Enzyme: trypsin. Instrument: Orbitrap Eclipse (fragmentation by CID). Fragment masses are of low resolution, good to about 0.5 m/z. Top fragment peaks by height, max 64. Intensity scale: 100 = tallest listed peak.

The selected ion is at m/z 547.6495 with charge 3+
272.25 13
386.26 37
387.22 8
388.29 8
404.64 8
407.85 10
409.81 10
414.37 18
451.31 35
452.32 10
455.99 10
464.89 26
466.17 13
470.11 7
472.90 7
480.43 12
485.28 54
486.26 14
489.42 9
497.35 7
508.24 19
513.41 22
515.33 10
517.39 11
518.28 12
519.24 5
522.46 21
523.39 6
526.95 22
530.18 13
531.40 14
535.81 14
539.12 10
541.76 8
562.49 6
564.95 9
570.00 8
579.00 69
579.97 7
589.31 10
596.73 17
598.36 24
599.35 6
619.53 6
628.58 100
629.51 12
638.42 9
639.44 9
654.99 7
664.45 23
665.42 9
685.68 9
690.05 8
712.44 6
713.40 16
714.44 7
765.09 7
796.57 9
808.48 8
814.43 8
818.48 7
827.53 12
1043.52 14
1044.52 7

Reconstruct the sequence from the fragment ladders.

For the precursor at m/z 547.6495 in charge state 3+, the neutral mass is 1639.927 Da.

The y ions, taken from the C-terminus, build up from water plus a proton (19.018):
y2 272.25: +253.23 = perhaps P + R (order unknown)
y3 386.26: +114.01 = N
y4 485.28: +99.02 = V
y5 598.36: +113.08 = L/I
y6 713.40: +115.04 = D
y7 814.43: +101.03 = T
From the final y ion to the whole peptide (MH+): 826.50 = an unassigned stretch

From the N-terminus, the b series, with one proton (1.007) as its origin:
b2 517.39: +516.38 = perhaps D + P, or L/I + V, after taking off the terminal +304.21 (order unknown)
b3 664.45: +147.06 = F
b4 827.53: +163.08 = Y
b6 1043.52: +215.99 = perhaps D + T, or E + S (order unknown)

Sequence with mass gaps: (516.38 Da)FYTDLVN(253.23 Da). Each L may be isoleucine.

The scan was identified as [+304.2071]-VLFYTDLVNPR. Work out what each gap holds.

516.38: [+304.2071]-VL, 516.360 by calculation
253.23: PR, 253.154 by calculation
Its calculated mass is 1639.926 Da, and the precursor gives 1639.927.

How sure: firm
Fragment ions:
m/z 272.25: y2
m/z 386.26: y3
m/z 485.28: y4
m/z 598.36: y5
m/z 713.40: y6
m/z 814.43: y7
m/z 407.85: y7^2
m/z 517.39: b2
m/z 664.45: b3
m/z 827.53: b4
m/z 464.89: b5^2
m/z 1043.52: b6
m/z 522.46: b6^2
m/z 579.00: b7^2
m/z 628.58: b8^2
m/z 685.68: b9^2
m/z 480.43: y8-H2O^2
m/z 455.99: b5-H2O^2
m/z 513.41: b6-H2O^2
m/z 570.00: b7-H2O^2
m/z 489.42: a2 or y8^2
m/z 541.76: precursor-H2O^3
m/z 387.22: y3 13C
m/z 486.26: y4 13C
m/z 599.35: y5 13C
m/z 665.42: b3 13C
m/z 714.44: y6 13C
m/z 1044.52: b6 13C